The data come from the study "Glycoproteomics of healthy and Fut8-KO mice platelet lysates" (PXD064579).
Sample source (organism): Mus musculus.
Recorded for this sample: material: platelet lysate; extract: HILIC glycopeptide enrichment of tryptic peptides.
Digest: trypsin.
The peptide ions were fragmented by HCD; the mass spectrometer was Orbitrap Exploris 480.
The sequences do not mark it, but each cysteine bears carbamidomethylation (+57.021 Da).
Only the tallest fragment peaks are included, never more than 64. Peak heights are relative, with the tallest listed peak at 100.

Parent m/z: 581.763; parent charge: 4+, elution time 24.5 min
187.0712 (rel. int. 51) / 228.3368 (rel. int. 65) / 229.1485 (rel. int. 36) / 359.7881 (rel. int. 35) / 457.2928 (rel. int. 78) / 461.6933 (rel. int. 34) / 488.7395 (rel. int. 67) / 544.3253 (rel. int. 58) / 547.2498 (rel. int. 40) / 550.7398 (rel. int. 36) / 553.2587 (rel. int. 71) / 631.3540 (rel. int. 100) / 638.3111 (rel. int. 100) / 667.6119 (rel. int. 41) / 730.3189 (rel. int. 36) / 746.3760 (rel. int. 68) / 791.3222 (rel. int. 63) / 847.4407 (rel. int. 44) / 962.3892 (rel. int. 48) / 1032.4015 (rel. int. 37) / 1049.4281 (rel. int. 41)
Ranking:
* KAM(ox)AEEDNGSIGEETDSSPGRK - 99%
Formula: C91H150N28O41S; Backbone bonds with an ion: 11 of 21; Protein's organism: Mus musculus
Marked peaks: 187.0712 internal-GE, 229.1485 y4(2+), 457.2928 y4, 488.7395 y9(2+), 544.3253 y5, 547.2498 b5, 553.2587 y10(2+), 631.3540 y6, 638.3111 y12(2+), 746.3760 y7, 791.3222 b7, 847.4407 y8, 962.3892 b9, 1032.4015 b10-17, 1049.4281 b10